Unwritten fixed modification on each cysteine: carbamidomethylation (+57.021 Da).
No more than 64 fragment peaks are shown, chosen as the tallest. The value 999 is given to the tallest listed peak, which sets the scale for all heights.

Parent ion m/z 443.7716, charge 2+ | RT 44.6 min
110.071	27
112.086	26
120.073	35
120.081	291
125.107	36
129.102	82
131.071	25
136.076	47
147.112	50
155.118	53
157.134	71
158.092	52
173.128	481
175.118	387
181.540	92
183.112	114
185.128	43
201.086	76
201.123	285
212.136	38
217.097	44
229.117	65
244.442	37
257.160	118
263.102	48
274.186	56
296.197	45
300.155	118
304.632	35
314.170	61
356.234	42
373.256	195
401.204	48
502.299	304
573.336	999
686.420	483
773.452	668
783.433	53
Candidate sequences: {"LSIAEVVR": "high, 99%"}
Modifications: none
Chemical formula: C39H71N11O12
Calculated monoisotopic mass: 885.5284 Da
Precursor error: +0.3 ppm
Explained intensity: 83%
Cleavages seen: 7 of 7
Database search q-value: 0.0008
Protein: Cyclin-G-associated kinase (Gak, Q99KY4)
Residues whose order the peaks leave open: none
Assignments:
110.071	27 (?)
112.086	26 (immonium R-NH3)
120.073	35 (?)
120.081	291 (?)
125.107	36 (?)
129.102	82 (?)
131.071	25 (?)
136.076	47 (?)
147.112	50 (?)
155.118	53 (?)
157.134	71 (internal IA-CO)
158.092	52 (y1-NH3)
173.128	481 (a2)
175.118	387 (y1)
181.540	92 (?)
183.112	114 (b2-H2O)
185.128	43 (internal IA)
201.086	76 (internal AE)
201.123	285 (b2)
212.136	38 (?)
217.097	44 (?)
229.117	65 (internal EV)
244.442	37 (?)
257.160	118 (y2-NH3)
263.102	48 (?)
274.186	56 (y2)
296.197	45 (b3-H2O)
300.155	118 (internal AEV)
304.632	35 (?)
314.170	61 (internal IAE)
356.234	42 (y3-NH3)
373.256	195 (y3)
401.204	48 (internal SIAE)
502.299	304 (y4)
573.336	999 (y5)
686.420	483 (y6)
773.452	668 (y7)
783.433	53 (?)

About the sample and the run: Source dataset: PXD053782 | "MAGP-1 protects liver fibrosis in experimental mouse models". The biological source of the sample is Mus musculus. Sample conditions: material: liver extracellular matrix scaffold; genotype: wild type (Mfap2+/+ littermate); treatment: carbon tetrachloride (CCl4) injection; time: 8 weeks of CCl4; extract: decellularized insoluble matrix, in-solution digest. enzyme=trypsin. Instrument and fragmentation method: LTQ Orbitrap Elite, HCD.